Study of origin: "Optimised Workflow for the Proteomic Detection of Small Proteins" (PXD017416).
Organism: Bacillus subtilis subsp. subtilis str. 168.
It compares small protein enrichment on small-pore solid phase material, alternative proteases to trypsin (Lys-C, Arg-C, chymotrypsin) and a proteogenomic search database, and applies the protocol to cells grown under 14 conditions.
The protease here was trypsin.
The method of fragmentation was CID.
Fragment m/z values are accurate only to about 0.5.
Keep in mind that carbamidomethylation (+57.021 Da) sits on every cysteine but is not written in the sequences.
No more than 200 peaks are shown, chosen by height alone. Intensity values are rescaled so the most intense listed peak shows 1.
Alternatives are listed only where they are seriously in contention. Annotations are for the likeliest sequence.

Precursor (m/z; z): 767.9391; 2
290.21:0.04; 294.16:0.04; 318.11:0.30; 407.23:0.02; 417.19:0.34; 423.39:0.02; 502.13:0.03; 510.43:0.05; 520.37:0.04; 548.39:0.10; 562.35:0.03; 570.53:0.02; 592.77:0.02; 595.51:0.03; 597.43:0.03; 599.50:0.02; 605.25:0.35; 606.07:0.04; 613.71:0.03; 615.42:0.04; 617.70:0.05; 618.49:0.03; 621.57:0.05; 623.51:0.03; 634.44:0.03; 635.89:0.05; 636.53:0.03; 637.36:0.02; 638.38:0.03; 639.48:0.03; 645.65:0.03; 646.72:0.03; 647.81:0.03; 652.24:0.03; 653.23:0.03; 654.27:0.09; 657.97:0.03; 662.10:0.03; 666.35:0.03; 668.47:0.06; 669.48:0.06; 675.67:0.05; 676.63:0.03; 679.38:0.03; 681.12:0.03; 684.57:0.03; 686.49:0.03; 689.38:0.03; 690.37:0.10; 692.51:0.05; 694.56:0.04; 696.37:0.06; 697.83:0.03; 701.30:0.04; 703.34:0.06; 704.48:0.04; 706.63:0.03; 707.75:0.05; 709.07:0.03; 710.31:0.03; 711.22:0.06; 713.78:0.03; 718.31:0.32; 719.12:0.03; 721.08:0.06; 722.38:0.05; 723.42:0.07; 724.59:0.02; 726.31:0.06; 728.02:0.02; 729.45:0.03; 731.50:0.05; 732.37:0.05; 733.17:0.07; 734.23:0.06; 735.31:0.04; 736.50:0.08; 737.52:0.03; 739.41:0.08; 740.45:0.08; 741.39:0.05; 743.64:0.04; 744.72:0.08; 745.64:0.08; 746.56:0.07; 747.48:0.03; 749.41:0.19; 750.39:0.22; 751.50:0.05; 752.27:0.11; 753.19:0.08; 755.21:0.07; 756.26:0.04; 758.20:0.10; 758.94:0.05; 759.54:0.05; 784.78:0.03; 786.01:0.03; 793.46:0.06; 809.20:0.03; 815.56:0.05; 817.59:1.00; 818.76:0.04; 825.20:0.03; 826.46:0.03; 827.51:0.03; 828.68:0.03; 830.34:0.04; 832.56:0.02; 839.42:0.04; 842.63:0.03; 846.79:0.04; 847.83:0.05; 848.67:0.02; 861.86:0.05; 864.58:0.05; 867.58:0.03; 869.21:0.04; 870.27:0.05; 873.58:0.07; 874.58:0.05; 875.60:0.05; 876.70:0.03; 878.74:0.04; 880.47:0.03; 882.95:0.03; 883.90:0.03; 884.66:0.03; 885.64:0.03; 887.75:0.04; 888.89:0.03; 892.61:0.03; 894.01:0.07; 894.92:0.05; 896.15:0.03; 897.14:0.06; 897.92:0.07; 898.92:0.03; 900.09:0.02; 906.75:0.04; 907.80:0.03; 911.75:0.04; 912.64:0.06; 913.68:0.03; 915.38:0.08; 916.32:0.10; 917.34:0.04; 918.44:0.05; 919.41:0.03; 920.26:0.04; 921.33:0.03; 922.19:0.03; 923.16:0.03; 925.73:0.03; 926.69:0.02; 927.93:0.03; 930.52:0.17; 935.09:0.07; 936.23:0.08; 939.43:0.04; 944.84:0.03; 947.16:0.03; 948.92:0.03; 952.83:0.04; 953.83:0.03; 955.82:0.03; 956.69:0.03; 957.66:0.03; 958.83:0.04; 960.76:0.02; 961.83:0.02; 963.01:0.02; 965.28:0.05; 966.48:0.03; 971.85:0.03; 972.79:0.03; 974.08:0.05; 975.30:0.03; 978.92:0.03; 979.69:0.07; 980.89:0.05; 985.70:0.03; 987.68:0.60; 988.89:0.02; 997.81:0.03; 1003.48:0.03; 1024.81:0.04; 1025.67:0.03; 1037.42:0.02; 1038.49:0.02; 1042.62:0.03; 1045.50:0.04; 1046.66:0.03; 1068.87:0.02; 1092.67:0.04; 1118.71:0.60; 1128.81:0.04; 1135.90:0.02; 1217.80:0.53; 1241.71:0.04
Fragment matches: 294.16 = y2 +FK; 407.23 = y3 +I; 520.37 = y4 +L; 817.59 = y7 +PSL; 930.52 = y8 +I; 987.68 = y9 +G; 1118.71 = y10 +M; 1217.80 = y11 +V; 318.11 = b2 +[Delta:H(2)C(2)]-YQ; 417.19 = b3 +V; 548.39 = b4 +M; 605.25 = b5 +G; 718.31 = b6 +I; 1241.71 = b11; 290.21 = a2; 690.37 = a6; 606.07 = b5 13C; 719.12 = b6 13C; 818.76 = y7 13C
Peptide call: [Delta:H(2)C(2)]-YQVMGIPSLLIFK - probable, 85%
Modified residues: an acetaldehyde adduct on the N-terminus
Species: Bacillus subtilis